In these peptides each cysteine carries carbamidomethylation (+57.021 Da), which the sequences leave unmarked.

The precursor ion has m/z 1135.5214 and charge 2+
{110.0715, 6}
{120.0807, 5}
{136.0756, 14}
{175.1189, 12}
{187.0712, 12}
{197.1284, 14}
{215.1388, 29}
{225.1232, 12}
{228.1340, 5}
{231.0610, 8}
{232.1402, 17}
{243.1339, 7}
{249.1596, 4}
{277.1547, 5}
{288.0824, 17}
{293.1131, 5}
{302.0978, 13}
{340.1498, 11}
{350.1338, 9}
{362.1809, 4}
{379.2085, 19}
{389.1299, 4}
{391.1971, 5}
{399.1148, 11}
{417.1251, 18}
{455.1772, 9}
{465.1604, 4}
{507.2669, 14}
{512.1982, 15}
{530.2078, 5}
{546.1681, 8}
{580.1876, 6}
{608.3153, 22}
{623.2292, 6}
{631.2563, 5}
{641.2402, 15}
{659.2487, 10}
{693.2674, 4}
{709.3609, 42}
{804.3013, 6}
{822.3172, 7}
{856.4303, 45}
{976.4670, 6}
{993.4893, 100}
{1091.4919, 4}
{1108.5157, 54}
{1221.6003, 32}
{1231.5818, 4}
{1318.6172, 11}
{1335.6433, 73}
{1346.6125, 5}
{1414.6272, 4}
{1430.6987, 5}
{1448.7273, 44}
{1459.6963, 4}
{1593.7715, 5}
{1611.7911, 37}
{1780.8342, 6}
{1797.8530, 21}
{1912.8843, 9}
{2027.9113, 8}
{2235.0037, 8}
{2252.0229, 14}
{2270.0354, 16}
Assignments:
110.0715 → imm. H
120.0807 → imm. F
136.0756 → imm. Y
175.1189 → y1
187.0712 → int. GE
215.1388 → a2
225.1232 → b2-H2O
228.1340 → int. LN
231.0610 → int. DD
232.1402 → y2
243.1339 → b2
249.1596 → int. YL-CO
277.1547 → int. YL
288.0824 → int. DDG
293.1131 → int. EY
302.0978 → int. DGE
340.1498 → b3-H2O
350.1338 → int. GEY
362.1809 → y3-NH3
379.2085 → y3
391.1971 → int. YLN
417.1251 → int. DDGE
455.1772 → b4-H2O
465.1604 → int. DGEY
507.2669 → y4
512.1982 → b5-H2O
530.2078 → b5
608.3153 → y5
631.2563 → a6
641.2402 → b6-H2O
659.2487 → b6
709.3609 → y6
804.3013 → b7-H2O
822.3172 → b7
856.4303 → y7
976.4670 → y8-NH3
993.4893 → y8
1091.4919 → y9-NH3
1108.5157 → y9
1221.6003 → y10
1318.6172 → y11-NH3
1335.6433 → y11
1448.7273 → y12
1593.7715 → y13-H2O
1611.7911 → y13
1780.8342 → y15-NH3
1797.8530 → y15
1912.8843 → y16
2027.9113 → y17
2270.0354 → parent
Best hit: EIDDGEYLNLDHFTTQFGR [high]
Mass error: -0.2 ppm
Matched intensity: 90%
Cleavages seen: 17 of 18
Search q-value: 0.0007
Observed mass: 2269.028 Da

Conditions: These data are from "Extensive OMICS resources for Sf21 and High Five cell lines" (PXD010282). Organisms in this study: Spodoptera frugiperda and Trichoplusia ni. Sample details: strain: Sf21; material: cells; extract: tryptic peptides, high pH reversed-phase prefractionated; method: MaxQuant Andromeda peak list, HCD FTMS. Digestion enzyme: trypsin. The peak lists were processed by MaxQuant, which moves fragments of known charge to their 1+ m/z.